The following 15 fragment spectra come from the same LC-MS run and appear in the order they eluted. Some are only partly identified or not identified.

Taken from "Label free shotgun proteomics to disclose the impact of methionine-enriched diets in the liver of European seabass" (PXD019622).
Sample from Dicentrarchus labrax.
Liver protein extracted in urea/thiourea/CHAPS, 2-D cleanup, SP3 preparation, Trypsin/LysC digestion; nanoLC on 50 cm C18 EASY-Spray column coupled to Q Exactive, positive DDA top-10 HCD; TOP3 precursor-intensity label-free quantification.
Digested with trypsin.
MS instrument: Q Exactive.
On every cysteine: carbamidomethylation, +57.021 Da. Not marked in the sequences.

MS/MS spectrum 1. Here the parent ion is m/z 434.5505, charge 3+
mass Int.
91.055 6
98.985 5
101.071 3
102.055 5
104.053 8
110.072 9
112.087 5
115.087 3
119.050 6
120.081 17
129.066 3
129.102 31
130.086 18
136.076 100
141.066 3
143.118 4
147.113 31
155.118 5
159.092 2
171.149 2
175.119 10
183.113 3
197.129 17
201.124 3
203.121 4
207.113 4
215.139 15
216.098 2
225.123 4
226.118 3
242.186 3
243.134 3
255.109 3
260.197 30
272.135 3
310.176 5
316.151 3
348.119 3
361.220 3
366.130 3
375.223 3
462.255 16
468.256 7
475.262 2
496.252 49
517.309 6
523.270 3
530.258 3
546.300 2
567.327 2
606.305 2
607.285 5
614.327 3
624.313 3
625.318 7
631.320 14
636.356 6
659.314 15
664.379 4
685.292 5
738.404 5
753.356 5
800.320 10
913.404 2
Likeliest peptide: ELDRYYSDIK, firm
Fragment matches:
102.055 → a(1)
112.087 → immonium R-NH3
129.102 → y(1)-H2O
130.086 → y(1)-NH3
136.076 → immonium Y
147.113 → y(1)
215.139 → a(2)
225.123 → b(2)-H2O
242.186 → y(2)-H2O
243.134 → b(2)
260.197 → y(2)
272.135 → int. DR
316.151 → int. SDI
348.119 → int. YSD-H2O
366.130 → int. YSD
375.223 → y(3)
462.255 → y(4)
496.252 → b(4)-H2O
530.258 → y(8)++
625.318 → y(5)
659.314 → b(5)-H2O

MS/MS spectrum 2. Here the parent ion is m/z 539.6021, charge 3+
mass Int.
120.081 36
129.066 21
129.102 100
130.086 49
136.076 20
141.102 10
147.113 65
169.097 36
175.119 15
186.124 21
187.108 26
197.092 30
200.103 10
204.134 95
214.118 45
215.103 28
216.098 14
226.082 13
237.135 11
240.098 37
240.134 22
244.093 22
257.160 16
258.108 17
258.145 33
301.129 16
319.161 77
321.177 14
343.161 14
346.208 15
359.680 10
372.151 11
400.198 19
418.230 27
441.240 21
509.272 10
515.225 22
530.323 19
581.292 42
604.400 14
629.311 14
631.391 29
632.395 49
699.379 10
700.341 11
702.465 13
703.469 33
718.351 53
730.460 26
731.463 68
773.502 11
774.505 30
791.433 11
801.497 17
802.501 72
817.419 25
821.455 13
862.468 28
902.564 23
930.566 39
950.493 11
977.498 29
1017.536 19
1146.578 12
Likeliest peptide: unassigned

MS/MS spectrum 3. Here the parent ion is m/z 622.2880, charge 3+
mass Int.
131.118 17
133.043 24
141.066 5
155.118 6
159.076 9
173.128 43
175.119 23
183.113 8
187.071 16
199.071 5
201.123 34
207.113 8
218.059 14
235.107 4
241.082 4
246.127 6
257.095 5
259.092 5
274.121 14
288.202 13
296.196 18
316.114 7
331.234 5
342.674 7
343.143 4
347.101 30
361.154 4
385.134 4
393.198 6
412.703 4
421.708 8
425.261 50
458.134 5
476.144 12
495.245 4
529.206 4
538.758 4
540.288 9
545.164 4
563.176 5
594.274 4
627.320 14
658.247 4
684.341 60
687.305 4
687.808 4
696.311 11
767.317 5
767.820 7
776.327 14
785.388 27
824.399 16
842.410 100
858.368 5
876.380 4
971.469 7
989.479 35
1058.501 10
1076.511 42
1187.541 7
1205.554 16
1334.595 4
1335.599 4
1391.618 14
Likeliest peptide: no peptide assigned

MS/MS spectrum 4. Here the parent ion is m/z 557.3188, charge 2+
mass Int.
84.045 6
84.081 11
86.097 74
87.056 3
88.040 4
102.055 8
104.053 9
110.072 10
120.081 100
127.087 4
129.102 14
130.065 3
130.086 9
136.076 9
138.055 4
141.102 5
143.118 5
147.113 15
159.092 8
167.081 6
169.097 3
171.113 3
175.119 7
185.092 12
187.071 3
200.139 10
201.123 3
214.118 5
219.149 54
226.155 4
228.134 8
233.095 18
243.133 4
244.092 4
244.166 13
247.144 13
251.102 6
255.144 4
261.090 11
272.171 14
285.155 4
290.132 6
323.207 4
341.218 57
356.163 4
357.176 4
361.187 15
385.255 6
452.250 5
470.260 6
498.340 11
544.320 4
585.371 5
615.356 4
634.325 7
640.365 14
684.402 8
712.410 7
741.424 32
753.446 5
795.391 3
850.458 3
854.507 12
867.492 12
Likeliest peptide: unassigned

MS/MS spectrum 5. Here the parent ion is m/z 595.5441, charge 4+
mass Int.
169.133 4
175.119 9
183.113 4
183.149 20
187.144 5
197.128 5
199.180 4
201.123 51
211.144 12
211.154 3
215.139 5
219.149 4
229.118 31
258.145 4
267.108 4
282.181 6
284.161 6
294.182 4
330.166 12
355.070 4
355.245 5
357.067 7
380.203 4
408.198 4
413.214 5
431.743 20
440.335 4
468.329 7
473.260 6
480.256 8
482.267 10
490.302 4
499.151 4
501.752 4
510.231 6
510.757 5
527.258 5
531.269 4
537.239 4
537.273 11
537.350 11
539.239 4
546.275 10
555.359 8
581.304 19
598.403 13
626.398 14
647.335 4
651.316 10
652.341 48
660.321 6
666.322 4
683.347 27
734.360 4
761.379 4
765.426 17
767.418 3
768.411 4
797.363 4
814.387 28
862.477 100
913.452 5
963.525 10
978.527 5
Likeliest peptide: none found

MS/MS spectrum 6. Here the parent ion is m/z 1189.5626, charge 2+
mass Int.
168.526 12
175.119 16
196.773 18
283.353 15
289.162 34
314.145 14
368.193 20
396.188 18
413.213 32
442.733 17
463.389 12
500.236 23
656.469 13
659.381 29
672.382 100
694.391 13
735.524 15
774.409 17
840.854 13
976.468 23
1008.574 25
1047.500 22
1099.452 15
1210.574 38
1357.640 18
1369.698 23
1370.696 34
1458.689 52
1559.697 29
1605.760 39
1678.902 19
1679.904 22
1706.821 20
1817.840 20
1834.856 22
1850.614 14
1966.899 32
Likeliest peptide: AGANVMQTFTFYASDDKLENR, firm
Fragment matches:
175.119 → y(1)
289.162 → y(2)
314.145 → b(4)
396.188 → b(5)-NH3
413.213 → b(5)
659.381 → y(5)
774.409 → y(6)
976.468 → y(8)
1047.500 → y(9)
1210.574 → y(10)
1357.640 → y(11)
1458.689 → y(12)
1605.760 → y(13)
1706.821 → y(14)
1817.840 → y(15)-NH3
1834.856 → y(15)

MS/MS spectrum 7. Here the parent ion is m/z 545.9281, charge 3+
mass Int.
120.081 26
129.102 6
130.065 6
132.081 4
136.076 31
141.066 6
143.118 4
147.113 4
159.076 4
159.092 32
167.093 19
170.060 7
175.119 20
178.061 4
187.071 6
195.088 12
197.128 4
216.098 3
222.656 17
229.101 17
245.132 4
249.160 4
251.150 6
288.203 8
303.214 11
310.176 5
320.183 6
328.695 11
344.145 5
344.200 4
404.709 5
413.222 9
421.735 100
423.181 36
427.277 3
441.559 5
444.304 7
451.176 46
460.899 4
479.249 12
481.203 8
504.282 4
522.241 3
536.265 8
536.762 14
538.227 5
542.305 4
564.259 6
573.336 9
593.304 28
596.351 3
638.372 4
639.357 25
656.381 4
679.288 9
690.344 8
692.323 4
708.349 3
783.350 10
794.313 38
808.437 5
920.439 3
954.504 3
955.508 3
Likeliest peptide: no peptide assigned

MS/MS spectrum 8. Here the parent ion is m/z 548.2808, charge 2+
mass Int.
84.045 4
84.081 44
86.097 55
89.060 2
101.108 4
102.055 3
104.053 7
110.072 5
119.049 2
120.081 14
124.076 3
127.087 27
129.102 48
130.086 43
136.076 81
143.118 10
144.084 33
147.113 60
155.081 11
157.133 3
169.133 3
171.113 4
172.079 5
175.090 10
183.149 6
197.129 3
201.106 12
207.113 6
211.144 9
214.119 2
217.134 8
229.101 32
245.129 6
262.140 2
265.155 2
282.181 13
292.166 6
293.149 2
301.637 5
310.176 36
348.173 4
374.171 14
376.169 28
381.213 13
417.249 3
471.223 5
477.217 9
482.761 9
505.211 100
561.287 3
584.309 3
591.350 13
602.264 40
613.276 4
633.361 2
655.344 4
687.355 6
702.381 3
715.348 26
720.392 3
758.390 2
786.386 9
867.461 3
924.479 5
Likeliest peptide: unidentified

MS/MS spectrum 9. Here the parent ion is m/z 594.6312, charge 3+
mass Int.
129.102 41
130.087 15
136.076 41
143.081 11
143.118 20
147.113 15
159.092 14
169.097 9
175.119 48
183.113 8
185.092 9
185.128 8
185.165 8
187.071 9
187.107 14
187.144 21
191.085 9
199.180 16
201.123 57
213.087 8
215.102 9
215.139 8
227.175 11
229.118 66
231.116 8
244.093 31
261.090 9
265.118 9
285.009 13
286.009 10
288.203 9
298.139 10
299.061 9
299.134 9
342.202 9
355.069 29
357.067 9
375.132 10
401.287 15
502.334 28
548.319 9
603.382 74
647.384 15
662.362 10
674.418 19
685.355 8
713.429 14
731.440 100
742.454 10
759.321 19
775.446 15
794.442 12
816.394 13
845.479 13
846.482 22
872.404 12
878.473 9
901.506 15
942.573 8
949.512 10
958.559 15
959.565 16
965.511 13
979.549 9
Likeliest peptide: no peptide assigned

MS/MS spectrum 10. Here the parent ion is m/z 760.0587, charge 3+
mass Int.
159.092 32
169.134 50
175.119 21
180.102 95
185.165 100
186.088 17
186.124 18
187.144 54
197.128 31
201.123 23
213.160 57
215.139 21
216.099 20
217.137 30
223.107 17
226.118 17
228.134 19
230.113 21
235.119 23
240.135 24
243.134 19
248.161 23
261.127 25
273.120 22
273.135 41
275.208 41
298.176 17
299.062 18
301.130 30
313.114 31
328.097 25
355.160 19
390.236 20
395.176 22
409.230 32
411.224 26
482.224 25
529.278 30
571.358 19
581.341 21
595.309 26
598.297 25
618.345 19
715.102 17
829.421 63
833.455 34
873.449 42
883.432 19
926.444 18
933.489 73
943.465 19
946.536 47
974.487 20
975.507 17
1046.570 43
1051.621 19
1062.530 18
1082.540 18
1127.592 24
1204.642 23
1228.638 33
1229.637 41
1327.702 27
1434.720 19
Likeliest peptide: no reliable match

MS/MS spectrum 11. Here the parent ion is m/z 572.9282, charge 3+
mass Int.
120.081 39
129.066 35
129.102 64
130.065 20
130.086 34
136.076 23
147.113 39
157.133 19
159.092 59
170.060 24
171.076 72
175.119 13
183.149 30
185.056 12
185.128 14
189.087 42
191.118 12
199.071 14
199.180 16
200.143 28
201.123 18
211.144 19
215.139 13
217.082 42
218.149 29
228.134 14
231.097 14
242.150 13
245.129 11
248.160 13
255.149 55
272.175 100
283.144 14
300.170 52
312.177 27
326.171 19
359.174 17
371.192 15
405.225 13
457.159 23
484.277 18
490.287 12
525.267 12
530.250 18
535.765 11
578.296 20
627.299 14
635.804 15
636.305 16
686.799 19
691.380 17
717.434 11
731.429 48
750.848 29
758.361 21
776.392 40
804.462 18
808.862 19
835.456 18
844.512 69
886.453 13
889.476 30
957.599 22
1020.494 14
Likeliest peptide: unassigned

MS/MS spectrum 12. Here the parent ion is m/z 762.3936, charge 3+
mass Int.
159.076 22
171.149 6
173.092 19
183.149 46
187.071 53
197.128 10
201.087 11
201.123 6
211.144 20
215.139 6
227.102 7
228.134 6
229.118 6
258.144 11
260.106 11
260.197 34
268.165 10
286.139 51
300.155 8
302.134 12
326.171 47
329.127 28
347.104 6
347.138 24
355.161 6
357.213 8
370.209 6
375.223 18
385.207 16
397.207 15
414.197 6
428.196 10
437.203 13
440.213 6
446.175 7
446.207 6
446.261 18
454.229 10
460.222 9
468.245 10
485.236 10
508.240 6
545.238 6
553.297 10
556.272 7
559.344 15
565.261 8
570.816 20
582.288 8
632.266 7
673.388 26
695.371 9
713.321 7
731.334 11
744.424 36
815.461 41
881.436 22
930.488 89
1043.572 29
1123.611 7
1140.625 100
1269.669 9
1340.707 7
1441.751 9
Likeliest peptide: no reliable match

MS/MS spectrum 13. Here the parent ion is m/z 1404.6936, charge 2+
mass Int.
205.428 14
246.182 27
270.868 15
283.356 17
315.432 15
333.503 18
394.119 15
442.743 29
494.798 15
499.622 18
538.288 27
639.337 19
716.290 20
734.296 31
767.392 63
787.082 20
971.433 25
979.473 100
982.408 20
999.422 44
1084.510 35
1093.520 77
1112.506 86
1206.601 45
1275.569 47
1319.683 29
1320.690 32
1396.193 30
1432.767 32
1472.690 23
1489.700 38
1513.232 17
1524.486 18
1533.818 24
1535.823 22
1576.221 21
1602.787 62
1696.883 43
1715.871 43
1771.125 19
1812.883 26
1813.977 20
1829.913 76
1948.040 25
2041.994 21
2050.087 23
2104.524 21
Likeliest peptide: unidentified

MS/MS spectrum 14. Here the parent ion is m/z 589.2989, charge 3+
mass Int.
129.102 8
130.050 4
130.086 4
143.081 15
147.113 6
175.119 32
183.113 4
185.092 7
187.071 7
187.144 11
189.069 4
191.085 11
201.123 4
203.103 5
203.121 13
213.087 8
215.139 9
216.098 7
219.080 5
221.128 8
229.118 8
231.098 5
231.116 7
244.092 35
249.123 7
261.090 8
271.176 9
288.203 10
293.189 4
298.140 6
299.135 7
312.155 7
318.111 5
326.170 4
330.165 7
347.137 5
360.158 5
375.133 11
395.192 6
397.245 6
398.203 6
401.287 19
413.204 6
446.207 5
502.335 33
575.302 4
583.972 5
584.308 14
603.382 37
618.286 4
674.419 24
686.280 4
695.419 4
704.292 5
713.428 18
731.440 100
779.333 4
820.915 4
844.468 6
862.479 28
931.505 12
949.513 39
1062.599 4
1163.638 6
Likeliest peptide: (ac)-SGHQFFHSPNSPILR, speculative
Fragment matches:
130.050 → b(1)
175.119 → y(1)
187.071 → b(2)
271.176 → y(2)-NH3
288.203 → y(2)
293.189 → y(5)++
401.287 → y(3)

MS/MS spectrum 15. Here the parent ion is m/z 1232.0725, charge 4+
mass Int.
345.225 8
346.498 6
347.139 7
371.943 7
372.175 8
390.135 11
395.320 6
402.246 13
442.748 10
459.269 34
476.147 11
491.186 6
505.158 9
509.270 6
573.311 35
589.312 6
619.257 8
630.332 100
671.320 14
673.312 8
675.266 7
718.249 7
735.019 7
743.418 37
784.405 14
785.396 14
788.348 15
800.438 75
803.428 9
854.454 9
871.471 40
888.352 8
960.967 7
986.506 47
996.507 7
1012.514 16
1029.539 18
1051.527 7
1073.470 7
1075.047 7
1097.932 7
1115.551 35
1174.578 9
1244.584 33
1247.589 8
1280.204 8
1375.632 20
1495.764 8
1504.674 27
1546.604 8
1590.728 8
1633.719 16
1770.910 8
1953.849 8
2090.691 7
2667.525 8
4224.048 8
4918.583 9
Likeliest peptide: TLQNTMINLGLQNACDEAIYQLGLDMEELEEMEEDAGLGNGGLGR, good
Fragment matches:
345.225 → y(3)
347.139 → int. NTM
372.175 → int. EEL
390.135 → int. MEE
402.246 → y(4)
459.269 → y(5)
476.147 → int. ACDE
505.158 → int. DMEE
573.311 → y(6)
630.332 → y(7)
671.320 → b(6)-H2O
743.418 → y(8)
784.405 → b(7)-H2O
785.396 → b(7)-NH3
800.438 → y(9)
854.454 → y(10)-NH3
871.471 → y(10)
986.506 → y(11)
1012.514 → b(9)-NH3
1029.539 → b(9)
1115.551 → y(12)
1244.584 → y(13)
1375.632 → y(14)
1495.764 → b(14)-NH3
1504.674 → y(15)
1633.719 → y(16)